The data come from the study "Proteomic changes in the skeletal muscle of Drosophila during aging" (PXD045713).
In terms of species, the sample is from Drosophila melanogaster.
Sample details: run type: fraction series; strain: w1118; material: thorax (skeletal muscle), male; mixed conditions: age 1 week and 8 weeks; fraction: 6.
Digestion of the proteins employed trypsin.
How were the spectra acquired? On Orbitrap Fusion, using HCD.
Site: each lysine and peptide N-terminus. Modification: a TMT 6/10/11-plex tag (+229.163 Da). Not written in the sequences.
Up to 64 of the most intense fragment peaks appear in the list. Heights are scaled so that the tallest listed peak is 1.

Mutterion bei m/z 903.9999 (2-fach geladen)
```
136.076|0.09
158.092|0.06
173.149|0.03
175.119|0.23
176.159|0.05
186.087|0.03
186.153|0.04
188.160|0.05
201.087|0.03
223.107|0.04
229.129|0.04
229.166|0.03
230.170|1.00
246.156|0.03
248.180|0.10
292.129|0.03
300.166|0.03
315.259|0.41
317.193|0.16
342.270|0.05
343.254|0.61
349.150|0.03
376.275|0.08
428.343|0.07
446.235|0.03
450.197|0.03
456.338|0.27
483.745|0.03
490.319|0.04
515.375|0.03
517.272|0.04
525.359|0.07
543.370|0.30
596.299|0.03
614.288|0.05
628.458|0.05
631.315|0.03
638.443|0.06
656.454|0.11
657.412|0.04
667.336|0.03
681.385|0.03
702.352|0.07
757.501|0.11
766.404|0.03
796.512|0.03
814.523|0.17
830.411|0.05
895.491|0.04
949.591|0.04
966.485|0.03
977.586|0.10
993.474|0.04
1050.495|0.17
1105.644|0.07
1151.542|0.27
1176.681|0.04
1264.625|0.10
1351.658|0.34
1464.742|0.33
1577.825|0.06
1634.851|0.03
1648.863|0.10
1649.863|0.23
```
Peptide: IISITGYQANAEAAR
Chance of being right: 99%
Modified residues: only the fixed ones; Calculated monoisotopic mass: 1805.9839 Da; Bonds covered: 14 of 14; Protein: Drosophila dodeca-satellite protein 1 (Dp1, Q9U982); Position in protein: 1119-1133; Organism: Drosophila melanogaster; Precursor neutral mass: 1805.985 Da
Peak annotations: imm Y at 136.076, y1-NH3 at 158.092, y1 at 175.119, internal AN at 186.087, internal AE at 201.087, y2-NH3 at 229.129, whole tag at 230.170, y2 at 246.156, internal YQ at 292.129, y3-NH3 at 300.166, a1 at 315.259, y3 at 317.193, b1 at 343.254, internal GYQ at 349.150, a2 at 428.343, y4 at 446.235, internal TGYQ at 450.197, b2 at 456.338, a3 at 515.375, y5 at 517.272, b3-H2O at 525.359, b3 at 543.370, y6-NH3 at 614.288, a4 at 628.458, y6 at 631.315, b4-H2O at 638.443, b4 at 656.454, y7 at 702.352, b5 at 757.501, b6-H2O at 796.512, b6 at 814.523, y8 at 830.411, precursor-NH3(2+) at 895.491, a7 at 949.591, b7 at 977.586, y9 at 993.474, y10 at 1050.495, b8 at 1105.644, y11 at 1151.542, b9 at 1176.681, y12 at 1264.625, y13 at 1351.658, y14 at 1464.742